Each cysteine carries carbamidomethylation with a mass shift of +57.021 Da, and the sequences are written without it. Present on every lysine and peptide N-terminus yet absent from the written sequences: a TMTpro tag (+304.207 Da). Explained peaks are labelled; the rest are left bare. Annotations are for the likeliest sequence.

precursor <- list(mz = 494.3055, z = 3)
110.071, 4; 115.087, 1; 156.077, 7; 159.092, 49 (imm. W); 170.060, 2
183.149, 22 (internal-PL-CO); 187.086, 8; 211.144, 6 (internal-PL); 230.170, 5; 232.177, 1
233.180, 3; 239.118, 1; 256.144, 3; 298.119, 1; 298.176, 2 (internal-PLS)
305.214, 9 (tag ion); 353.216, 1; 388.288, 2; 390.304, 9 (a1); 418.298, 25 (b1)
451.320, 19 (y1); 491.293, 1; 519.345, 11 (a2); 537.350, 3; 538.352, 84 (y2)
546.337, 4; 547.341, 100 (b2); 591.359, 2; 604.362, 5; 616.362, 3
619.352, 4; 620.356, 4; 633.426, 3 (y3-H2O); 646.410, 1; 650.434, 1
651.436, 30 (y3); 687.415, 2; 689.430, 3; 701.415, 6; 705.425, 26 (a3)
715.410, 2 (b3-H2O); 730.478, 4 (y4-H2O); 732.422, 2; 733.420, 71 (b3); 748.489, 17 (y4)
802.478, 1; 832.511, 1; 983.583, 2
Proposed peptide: LEWPLSK, very high, 99%
Modified residues: only the fixed ones; Precursor mass error: +0.0 ppm; Bond coverage: 6 of 6; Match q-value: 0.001; Observed mass: 1479.895 Da; Residues whose order the peaks leave open: none

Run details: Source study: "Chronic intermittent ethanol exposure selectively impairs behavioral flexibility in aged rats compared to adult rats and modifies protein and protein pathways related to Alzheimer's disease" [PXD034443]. The specimen is from Rattus norvegicus. Experimental condition: material: hippocampus; time: young adult (8 weeks old at start); tmt mix: ethanol gavage and water gavage rats; fraction: 15. Protein cleavage by trypsin. The instrument was Q Exactive HF.